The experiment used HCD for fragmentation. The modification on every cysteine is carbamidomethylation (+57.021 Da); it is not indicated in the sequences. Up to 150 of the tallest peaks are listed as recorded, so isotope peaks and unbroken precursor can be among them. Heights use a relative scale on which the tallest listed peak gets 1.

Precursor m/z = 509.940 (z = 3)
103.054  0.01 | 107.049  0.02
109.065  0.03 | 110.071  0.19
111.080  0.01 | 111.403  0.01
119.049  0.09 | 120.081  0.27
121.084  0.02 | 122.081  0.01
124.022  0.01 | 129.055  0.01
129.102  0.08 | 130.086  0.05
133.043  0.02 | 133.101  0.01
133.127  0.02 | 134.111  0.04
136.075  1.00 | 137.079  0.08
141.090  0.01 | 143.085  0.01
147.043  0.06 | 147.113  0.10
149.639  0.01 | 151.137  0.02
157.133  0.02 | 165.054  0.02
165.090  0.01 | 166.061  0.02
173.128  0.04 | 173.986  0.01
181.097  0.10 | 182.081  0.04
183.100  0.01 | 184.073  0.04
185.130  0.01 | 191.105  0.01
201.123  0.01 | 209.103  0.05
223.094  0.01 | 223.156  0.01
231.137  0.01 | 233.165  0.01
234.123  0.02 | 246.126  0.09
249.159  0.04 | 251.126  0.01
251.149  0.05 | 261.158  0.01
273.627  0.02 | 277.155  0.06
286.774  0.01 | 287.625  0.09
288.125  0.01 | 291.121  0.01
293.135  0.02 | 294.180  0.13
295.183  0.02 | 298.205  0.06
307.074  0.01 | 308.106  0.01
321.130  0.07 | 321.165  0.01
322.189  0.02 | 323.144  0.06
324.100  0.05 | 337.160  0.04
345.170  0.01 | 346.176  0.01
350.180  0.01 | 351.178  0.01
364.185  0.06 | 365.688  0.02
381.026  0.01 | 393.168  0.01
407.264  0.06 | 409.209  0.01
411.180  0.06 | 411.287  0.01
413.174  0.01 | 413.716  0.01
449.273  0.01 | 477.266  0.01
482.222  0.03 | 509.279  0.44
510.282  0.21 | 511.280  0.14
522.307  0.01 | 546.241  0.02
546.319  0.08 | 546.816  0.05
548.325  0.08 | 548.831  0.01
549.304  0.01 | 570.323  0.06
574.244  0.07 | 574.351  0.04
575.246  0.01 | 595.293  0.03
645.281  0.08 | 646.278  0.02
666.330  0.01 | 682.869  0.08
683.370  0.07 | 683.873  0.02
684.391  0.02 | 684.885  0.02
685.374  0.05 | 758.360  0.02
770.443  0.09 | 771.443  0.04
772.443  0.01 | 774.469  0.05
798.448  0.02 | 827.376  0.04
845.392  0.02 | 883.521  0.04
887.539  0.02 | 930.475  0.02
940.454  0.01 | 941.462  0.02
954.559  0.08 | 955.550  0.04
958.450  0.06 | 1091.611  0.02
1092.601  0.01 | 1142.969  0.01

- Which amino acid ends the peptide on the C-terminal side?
  Lysine, i.e. K.

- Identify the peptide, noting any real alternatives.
  YCIHALSLYLFK
Probability correct: 99%

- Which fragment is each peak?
  Imm-H	110.071
Imm-F	120.081
Imm-F iso1	121.084
y1-H2O	129.102
y1-NH3	130.086
Imm-C(cam)	133.043
Imm-Y	136.075
Imm-Y iso1	137.079
y1	147.113
int. AL-CO	157.133
int. LS-CO	173.128
int. AL	185.130
int. LS	201.123
int. HA	209.103
int. IH-CO	223.156
int. LF-CO	233.165
int. IH	251.149
int. LF	261.158
y2-NH3	277.155
b4++	287.625
b4++ iso1	288.125
y2	294.180
y2 iso1	295.183
int. IHA	322.189
b5++	323.144
b2	324.100
int. SLY-H2O	346.176
int. SLY	364.185
y3	407.264
int. CIH	411.180
int. LSLY	477.266
y9++	546.319
y9++ iso1	546.816
y4	570.323
b4	574.244
b4 iso1	575.246
b5	645.281
y11++	682.869
y11++ iso1	683.370
y11++ iso2	683.873
b6	758.360
y6	770.443
y6 iso1	771.443
y6 iso2	772.443
b7-H2O	827.376
b7	845.392
y7	883.521
b8-H2O	940.454
b8-H2O iso1	941.462
y8	954.559
y9	1091.611

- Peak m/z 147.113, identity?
  m/z 147.113 = y1; the last residue (K), charge 1+.

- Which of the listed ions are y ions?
  y1, y2, y3, y4, y6, y7, y8, y9 and y11.